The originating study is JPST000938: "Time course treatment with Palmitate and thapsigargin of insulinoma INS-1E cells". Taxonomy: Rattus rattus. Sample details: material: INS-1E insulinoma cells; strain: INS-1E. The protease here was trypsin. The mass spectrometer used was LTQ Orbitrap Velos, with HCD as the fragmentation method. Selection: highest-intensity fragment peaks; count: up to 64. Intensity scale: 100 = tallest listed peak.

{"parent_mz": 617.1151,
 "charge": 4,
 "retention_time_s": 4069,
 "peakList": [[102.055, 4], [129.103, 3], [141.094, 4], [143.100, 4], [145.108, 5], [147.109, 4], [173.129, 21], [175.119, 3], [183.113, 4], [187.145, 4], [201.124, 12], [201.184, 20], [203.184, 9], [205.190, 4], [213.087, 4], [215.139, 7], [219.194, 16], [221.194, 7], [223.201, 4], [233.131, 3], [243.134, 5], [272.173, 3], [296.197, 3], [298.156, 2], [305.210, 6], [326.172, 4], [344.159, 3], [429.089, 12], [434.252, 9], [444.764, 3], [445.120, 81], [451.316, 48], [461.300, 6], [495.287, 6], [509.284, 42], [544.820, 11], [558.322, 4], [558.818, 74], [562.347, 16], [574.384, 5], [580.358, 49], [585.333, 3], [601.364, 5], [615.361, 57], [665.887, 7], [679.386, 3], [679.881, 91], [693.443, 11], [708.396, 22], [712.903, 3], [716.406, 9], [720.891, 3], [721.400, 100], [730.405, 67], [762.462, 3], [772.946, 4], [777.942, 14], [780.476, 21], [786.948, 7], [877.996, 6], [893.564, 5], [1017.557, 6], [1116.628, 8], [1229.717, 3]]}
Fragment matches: y1 (451.316) | y2 (580.358) | y3 (693.443) | y4 (780.476) | y5 (893.564) | b1 (434.252) | b5++ (444.764) | b6 (1017.557) | b6++ (509.284) | b7 (1116.628) | b7++ (558.818) | b8 (1229.717) | b8++ (615.361) | b9++ (679.881) | b10++ (730.405) | b11++ (786.948) | y2-H2O (562.347) | y4-H2O (762.462) | b10-H2O++ (721.400) | b11-H2O++ (777.942) | b13-H2O++ (877.996) | internal-LS-CO (173.129) | internal-LS-H2O (183.113) | internal-TL-CO (187.145) | internal-LS (201.124) | internal-TL (215.139) | internal-IE (243.134) | immonium E (102.055) | intact tag (305.210)
Leading candidate: (+304.21)-EGRLQEVIETLLSLEK(+304.21)
Assignment confidence: 0.99
Modifications: an iTRAQ 8-plex tag on the N-terminus and an iTRAQ 8-plex tag on K16; Elemental formula: C95[13C]14H189N27[15N]2O34; Monoisotopic mass: 2464.4362 Da; Error: -2.0 ppm; Matched intensity: 71%; Bond coverage: 12 of 15; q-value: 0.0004; Observed mass: 2464.431 Da